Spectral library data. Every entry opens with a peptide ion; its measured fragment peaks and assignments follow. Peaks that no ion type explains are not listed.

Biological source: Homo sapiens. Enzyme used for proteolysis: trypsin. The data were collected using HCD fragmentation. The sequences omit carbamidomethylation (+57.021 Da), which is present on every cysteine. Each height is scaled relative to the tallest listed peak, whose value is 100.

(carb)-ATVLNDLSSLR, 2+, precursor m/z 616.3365
115.049, 18 b1
175.117, 42 y1
188.101, 17 a2
198.086, 83 b2-H2O
216.096, 74 b2
271.175, 8 y2-NH3
287.169, 12 a3
297.153, 61 b3-H2O
315.163, 35 b3
343.157, 13 LND internal
357.223, 10 y3-H2O
375.232, 11 y3
462.264, 22 y4
575.345, 57 y5
690.373, 25 y6
787.393, 7 y7-NH3
804.413, 96 y7
899.478, 10 y8-H2O
900.469, 17 y8-NH3
917.498, 100 y8
1016.559, 13 y9
Reliability: 99%

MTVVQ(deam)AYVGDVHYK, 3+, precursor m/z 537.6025
110.072, 10 imm H
136.076, 64 imm Y
147.113, 4 y1
171.149, 19 VV-CO internal
173.128, 17 TV-CO internal
199.144, 13 VV internal
201.123, 22 TV internal
205.100, 25 a2
207.112, 5 AY-CO internal
215.085, 24 b2-H2O
229.118, 14 VQ(deam) internal
233.095, 19 b2
235.109, 4 AY internal
237.135, 6 VH internal
300.155, 13 VQ(deam)A internal
300.191, 5 TVV internal
301.129, 9 HY internal
310.176, 16 y2
314.153, 18 b3-H2O
328.186, 6 VVQ(deam) internal
332.163, 7 b3
359.680, 5 y6^2
364.149, 5 Q(deam)AY internal
399.224, 5 VVQ(deam)A internal
431.236, 5 b4
447.235, 26 y3
463.217, 7 VQ(deam)AY internal
546.305, 31 y4
581.782, 6 y10-H2O^2
613.302, 10 b6-H2O
631.314, 9 b6
640.319, 5 y11^2
643.319, 4 y5-H2O
661.331, 9 y5
700.343, 4 y6-H2O
718.351, 100 y6
776.370, 4 b7-H2O
817.420, 48 y7
980.484, 27 y8
1051.519, 28 y9
1162.557, 6 y10-H2O
1180.566, 16 y10
1279.633, 7 y11
Reliability: 99%

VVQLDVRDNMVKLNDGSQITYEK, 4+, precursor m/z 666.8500
129.104, 42 y1-H2O
130.088, 7 y1-NH3
136.078, 21 imm Y
147.115, 13 y1
171.152, 100 a2
187.147, 9 IT-CO internal
197.132, 6 IT-H2O internal
199.147, 34 b2
215.142, 4 IT internal
228.138, 10 VQ internal
258.148, 12 y2-H2O
265.121, 4 TY internal
276.159, 12 y2
327.207, 12 b3
439.224, 16 y3
540.274, 25 y4
653.359, 9 y5
780.075, 4 y20^3
781.418, 4 y6
822.765, 10 y21^3
823.094, 17 y21^3 13C
855.782, 4 y22^3
868.456, 6 y7
925.477, 21 y8
1040.506, 12 y9
1154.551, 21 y10
1170.607, 6 b10
1267.638, 18 y11
Reliability: 99%

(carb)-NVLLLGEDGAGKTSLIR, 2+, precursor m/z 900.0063
158.056, 31 b1
175.119, 12 y1
186.123, 3 GK internal
229.130, 10 a2
257.124, 100 b2
342.215, 9 a3
353.183, 4 b3-NH3
370.208, 91 b3
451.780, 2 y9^2
483.291, 22 b4
589.371, 4 y5
602.320, 8 y12^2
658.864, 3 y13^2
774.483, 7 y7
902.545, 29 y9
1017.563, 11 y10
1146.618, 8 y11
1203.635, 53 y12
1316.719, 30 y13
1429.803, 14 y14
Reliability: 99%

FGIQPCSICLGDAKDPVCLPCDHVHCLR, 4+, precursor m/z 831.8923
101.072, 30 imm Q
120.082, 28 imm F
143.119, 14 GI-CO internal
171.114, 10 GI internal
175.120, 7 y1
205.099, 24 b2
242.151, 26 IQ internal
258.092, 18 PC internal
299.174, 12 GIQ internal
318.183, 44 b3
345.123, 11 PCS internal
411.217, 8 y6^2
418.247, 12 a4
446.242, 37 b4
448.239, 7 y3
458.208, 8 PCSI internal
585.296, 23 y4
597.273, 29 y9^2
733.827, 8 y11^2
808.038, 10 y20^3
821.421, 18 y6
822.896, 12 y13-H2O^2
889.398, 11 y14^2
889.902, 14 y14^2 13C
953.443, 7 y15^2
960.447, 100 y24^3
988.969, 11 y16^2
1074.999, 15 y18^2
1075.496, 22 y18^2 13C
1193.536, 41 y9
1211.570, 11 y20^2
1311.605, 8 y22^2
1466.643, 7 y11
Reliability: 99%

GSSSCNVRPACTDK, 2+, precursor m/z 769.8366
129.102, 72 y1-H2O
130.086, 47 y1-NH3
147.112, 76 y1
214.082, 13 b3-H2O
262.138, 65 y2
301.113, 11 b4-H2O
363.189, 27 y3
523.217, 40 y4
545.205, 13 PACTD internal
610.787, 15 y10^2
654.293, 74 y11^2
689.309, 19 y12-NH3^2
691.305, 79 y6
697.807, 67 y12^2
741.329, 21 y13^2
760.832, 90 precursor-H2O^2
830.374, 16 b8-H2O
847.407, 83 y7
848.367, 100 b8
946.470, 19 y8
1016.464, 19 b10
1060.525, 15 y9
1220.568, 31 y10
1392.556, 57 b13
Reliability: 99%